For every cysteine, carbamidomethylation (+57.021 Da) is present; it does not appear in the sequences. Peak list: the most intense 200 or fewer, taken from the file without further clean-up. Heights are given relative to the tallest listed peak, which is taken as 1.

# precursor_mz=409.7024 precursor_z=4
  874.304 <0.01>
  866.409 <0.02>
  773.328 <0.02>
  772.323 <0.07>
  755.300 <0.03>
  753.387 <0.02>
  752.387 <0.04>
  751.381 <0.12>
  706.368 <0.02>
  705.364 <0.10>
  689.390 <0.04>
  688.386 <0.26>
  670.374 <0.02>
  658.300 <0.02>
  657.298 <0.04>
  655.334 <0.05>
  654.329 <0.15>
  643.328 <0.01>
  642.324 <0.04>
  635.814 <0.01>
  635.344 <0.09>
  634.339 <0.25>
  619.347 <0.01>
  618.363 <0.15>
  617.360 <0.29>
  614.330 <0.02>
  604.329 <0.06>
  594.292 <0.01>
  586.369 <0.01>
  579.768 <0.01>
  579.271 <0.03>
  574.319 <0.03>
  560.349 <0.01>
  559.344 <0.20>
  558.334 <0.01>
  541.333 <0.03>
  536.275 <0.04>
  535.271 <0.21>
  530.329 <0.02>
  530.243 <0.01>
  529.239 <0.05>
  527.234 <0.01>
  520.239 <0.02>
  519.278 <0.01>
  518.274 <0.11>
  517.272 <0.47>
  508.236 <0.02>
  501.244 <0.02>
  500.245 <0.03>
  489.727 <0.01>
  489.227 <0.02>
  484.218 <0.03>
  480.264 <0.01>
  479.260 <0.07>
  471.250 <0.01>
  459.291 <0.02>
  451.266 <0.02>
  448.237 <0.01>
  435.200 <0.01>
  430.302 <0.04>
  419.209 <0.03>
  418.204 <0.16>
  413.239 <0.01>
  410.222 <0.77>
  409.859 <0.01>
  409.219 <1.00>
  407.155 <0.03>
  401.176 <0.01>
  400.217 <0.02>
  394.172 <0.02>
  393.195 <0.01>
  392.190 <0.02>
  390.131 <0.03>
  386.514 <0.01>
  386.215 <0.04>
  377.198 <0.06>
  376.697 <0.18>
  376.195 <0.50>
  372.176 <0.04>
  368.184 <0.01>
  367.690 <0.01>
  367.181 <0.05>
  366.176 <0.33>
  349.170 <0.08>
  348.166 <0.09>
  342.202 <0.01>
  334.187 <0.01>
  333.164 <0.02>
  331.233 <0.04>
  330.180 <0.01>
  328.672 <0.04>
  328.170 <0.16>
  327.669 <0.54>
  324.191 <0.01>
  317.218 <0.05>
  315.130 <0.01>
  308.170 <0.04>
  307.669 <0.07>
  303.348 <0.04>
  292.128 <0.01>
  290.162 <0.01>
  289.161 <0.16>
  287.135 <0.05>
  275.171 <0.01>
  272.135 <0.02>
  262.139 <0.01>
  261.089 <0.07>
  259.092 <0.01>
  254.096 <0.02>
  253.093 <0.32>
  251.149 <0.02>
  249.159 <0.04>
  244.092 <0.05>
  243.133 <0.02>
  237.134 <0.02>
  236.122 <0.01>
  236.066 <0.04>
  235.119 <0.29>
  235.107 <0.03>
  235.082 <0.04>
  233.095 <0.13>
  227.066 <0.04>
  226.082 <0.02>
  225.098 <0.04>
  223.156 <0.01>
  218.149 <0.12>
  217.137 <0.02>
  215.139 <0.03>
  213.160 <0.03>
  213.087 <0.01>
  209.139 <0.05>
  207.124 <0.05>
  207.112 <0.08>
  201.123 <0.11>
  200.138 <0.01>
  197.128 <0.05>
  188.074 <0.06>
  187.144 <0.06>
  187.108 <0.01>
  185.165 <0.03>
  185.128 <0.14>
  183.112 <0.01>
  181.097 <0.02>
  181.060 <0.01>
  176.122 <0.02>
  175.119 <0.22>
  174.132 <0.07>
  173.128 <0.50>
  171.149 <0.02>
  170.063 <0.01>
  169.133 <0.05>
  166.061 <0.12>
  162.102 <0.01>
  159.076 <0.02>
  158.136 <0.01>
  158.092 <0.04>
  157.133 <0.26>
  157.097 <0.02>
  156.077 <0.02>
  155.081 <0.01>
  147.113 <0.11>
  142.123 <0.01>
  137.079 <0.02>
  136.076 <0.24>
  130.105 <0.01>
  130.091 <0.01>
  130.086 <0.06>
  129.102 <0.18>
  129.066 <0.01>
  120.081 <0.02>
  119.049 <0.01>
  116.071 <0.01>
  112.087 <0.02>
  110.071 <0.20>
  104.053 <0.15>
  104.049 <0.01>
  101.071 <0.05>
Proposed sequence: IDHLYQDPHVENR
Certainty: 99%
Modifications: none
Molecular formula: C71H106N22O23
Monoisotopic mass: 1634.7801 Da
Backbone bonds with an ion: 11 of 12
Residues the ladder does not order: D2-H3
Peak labels:
y1	175.12
y2	289.16
y3	418.20
y4	517.27
y5	654.33
y5++	327.67
y6	751.38
y6++	376.20
y7	866.41
y9++	579.27
y9+++	386.51
y10++	635.81
y12+++	508.24
b3	366.18
b4	479.26
b5	642.32
y1-NH3	158.09
y2-NH3	272.14
y3-NH3	401.18
y4-NH3	500.25
y8-NH3++	489.23
b3-H2O	348.17
a2	201.12
a4	451.27
a5	614.33
int PHV	334.19
int YQD	407.16
int LYQD	520.24
int DHLY	529.24
immonium Q	101.07
immonium H	110.07
immonium R-NH3	112.09
immonium Y	136.08
immonium Y isotope	137.08
y1 isotope	176.12
y2 isotope	290.16
y5++ isotope	328.17
y5++ 2nd isotope	328.67
b3 isotope	367.18
b3 2nd isotope	368.18
y6++ isotope	376.70
y6++ 2nd isotope	377.20
y3 isotope	419.21
b4 isotope	480.26
y8-NH3++ isotope	489.73
y4-NH3 isotope	501.24
y4 isotope	518.27
y4 2nd isotope	519.28
int DHLY isotope	530.24
y9++ isotope	579.77
b5 isotope	643.33
y5 isotope	655.33
y6 isotope	752.39
y6 2nd isotope	753.39

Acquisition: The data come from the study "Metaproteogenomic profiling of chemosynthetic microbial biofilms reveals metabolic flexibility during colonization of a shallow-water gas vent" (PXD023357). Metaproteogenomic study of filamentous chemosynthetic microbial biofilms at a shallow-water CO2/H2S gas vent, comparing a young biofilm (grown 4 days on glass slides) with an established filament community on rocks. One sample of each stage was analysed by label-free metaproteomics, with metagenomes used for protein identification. The digest was prepared with trypsin.